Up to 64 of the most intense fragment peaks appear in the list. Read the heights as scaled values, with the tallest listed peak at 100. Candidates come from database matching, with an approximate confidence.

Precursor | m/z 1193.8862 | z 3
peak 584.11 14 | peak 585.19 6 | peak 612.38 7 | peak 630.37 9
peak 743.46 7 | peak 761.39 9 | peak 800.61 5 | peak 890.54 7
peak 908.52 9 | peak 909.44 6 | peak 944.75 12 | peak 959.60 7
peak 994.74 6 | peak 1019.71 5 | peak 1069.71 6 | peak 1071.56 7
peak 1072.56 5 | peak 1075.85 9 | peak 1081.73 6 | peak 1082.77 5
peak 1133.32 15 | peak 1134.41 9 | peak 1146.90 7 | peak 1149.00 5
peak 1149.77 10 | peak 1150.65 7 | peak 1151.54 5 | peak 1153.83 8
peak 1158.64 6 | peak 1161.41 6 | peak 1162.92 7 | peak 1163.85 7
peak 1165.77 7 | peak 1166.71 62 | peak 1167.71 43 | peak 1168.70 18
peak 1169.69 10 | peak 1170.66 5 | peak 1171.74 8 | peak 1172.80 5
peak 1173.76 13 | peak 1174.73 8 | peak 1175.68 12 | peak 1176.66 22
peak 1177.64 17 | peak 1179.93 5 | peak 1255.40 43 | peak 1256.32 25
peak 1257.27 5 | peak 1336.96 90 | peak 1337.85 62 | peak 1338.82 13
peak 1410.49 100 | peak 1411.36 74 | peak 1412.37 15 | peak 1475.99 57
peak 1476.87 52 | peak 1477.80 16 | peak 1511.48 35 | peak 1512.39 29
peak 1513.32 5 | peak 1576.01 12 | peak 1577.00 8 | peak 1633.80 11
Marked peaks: 584.11 (y12^2+) | 630.37 (y6 or b7) | 743.46 (y7) | 761.39 (b8) | 800.61 (y8) | 908.52 (b9) | 909.44 (b9 isotope) | 944.75 (y19^2+) | 1069.71 (y11) | 1071.56 (b10) | 1072.56 (b10 isotope) | 1075.85 (y21^2+) | 1133.32 (y22^2+) | 1149.77 (y12-NH3) | 1150.65 (y12-NH3 isotope) | 1166.71 (y12) | 1167.71 (y12 isotope) | 1255.40 (y24^2+) | 1336.96 (y25^2+ or y14) | 1410.49 (y26^2+) | 1475.99 (y27^2+ or b28^2+) | 1511.48 (y28^2+) | 1576.01 (y29^2+)
Candidate sequences:
- AAGDDEAMFYDEDYVTALEHGLPPTAGLGIGIDR - 90%
PTMs: none
Monoisotopic mass: 3578.6511 Da
Intensity explained: 51%
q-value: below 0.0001
Measured neutral mass: 3578.637 Da

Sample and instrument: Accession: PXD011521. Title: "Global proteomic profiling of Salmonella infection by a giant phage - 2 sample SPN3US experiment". Digestion protease: trypsin. Acquisition instrument: LTQ Orbitrap Velos. MS2 resolution: low (0.5 m/z tolerance).